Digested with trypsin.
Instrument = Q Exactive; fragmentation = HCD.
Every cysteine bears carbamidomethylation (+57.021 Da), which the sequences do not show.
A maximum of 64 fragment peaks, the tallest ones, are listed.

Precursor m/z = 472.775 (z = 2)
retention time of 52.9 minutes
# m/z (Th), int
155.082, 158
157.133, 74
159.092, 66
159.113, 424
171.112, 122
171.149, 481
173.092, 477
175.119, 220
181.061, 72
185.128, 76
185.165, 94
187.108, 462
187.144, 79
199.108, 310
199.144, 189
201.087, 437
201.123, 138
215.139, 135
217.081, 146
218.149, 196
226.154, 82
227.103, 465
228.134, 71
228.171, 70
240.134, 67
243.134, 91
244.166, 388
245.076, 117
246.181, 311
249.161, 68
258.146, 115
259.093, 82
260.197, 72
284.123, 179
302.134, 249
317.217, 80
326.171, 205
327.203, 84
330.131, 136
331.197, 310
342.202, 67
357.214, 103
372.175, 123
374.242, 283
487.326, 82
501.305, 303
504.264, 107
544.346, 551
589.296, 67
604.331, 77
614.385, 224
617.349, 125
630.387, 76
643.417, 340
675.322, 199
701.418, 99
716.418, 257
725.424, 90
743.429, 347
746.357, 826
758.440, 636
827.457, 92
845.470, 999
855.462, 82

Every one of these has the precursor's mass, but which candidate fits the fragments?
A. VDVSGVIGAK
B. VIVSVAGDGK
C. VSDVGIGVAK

C, namely VSDVGIGVAK.

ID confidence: 0.99
Annotation:
| m/z | ion |
|---|---|
| 159.113 | a2 |
| 187.108 | b2 |
| 201.123 | y2-NH3 |
| 218.149 | y2 |
| 228.134 | int. GIG |
| 244.166 | y5²⁺ |
| 284.123 | b3-H2O |
| 302.134 | b3 |
| 317.217 | y3 |
| 327.203 | int. VGIG |
| 357.214 | y4-NH3 |
| 374.242 | y4 |
| 487.326 | y5 |
| 544.346 | y6 |
| 643.417 | y7 |
| 758.440 | y8 |
| 827.457 | y9-H2O |
| 845.470 | y9 |
Probably mixed in: AEELGISPK (2+, m/z 472.26): b2 201.087, b3 330.131, y3 331.197, y5 501.305, y6 614.385, y7 743.429